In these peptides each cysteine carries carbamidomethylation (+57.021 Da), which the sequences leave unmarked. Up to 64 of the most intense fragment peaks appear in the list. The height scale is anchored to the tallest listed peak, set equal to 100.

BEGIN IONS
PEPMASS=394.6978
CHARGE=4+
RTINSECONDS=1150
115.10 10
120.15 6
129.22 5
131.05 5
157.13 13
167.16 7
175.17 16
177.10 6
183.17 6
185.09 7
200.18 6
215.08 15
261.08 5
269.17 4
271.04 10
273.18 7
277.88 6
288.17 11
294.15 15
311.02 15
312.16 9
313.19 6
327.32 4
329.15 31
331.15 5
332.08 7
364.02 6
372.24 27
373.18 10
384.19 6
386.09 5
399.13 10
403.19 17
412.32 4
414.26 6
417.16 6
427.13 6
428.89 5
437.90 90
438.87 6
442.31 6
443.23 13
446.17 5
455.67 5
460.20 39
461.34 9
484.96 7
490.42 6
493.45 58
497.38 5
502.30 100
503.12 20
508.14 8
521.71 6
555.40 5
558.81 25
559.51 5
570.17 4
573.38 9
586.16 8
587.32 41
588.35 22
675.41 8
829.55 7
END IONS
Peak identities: y1 +R = 175.17; y4 +GGN = 403.19; y6 +PS = 587.32; y6++ = 294.15; y7++ +R = 372.24; y8++ +M = 437.90; y9++ +E = 502.30; y10++ +I = 558.81; b2 +KA = 200.18; b3 +E = 329.15; b4 +M = 460.20; b5 +I = 573.38; b7++ +EM = 417.16; y1-H2O = 157.13; y9-H2O++ = 493.45; b4-H2O = 442.31; b4-NH3 = 443.23; b5-H2O = 555.40; b4 isotope = 461.34
Shortlist:
#1 KAEMIEMRPSGGNR, probability 99%
Calculated mass: 1574.7657 Da; Bonds covered: 9 of 13; Neutral mass: 1574.762 Da; Order not fixed by the main ion series: K1-A2, P9-S10, G11-N13

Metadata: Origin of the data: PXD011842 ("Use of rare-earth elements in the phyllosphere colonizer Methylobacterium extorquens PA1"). This sample is of Methylorubrum extorquens PA1 origin. Sample conditions: strain: PA1; material: bacterial cells. The protease here was trypsin. The fragmentation method was HCD, and the measurements were made on Orbitrap Fusion. The fragment scans are low resolution (about ±0.5 m/z).